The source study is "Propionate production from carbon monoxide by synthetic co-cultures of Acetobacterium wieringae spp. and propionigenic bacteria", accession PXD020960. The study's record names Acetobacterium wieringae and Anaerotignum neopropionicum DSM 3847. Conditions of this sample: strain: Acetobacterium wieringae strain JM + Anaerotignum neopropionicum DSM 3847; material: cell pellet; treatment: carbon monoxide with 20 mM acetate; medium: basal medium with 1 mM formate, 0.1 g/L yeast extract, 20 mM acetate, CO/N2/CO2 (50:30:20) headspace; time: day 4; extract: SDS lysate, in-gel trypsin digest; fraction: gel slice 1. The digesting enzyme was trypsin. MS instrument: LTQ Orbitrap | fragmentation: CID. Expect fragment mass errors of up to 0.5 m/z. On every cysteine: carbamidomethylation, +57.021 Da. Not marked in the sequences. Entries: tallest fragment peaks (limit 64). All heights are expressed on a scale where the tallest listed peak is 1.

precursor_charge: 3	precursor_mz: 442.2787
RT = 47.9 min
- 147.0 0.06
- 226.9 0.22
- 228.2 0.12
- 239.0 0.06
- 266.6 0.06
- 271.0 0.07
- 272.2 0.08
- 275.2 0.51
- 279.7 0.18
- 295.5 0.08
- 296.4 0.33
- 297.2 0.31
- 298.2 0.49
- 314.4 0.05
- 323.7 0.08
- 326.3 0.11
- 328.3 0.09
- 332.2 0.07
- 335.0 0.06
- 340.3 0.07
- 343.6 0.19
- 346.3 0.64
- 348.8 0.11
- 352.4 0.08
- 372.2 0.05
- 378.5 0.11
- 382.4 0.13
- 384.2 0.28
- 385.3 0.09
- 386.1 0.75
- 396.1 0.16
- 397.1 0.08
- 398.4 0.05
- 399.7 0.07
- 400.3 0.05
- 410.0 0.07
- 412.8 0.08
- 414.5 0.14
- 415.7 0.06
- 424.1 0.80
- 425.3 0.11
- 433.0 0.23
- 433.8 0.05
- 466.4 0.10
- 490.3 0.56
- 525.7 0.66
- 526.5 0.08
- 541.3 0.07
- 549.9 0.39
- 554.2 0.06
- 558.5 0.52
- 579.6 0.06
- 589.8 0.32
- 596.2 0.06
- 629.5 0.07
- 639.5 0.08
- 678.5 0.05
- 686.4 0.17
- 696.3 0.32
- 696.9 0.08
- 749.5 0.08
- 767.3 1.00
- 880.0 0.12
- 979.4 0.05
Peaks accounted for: b8+ at 767.3; b11++ at 525.7; y4+ at 346.3; b10++ at 490.3; y6+ at 558.5; y3+ at 275.2; b3+ at 298.2; y12++ at 549.9; b13++ at 589.8; b7+ at 696.3; b8++ at 384.2; b2+ at 226.9; y8++ at 343.6; y6++ at 279.7; y8+ at 686.4; b7++ at 348.8; y4-H2O+ at 328.3; b6+ at 639.5; b8-H2O+ at 749.5; y7+ at 629.5; y1+ at 147.0; y9++ at 400.3; b7-H2O+ at 678.5
Rank 1: IIALDLGALVAGAK
Chance of being right: 0.99
Runners-up: nothing close
Elemental formula: C61H109N15O17
Theoretical neutral mass: 1323.8126 Da
Bonds covered: 9 of 13
Measured neutral mass: 1323.814 Da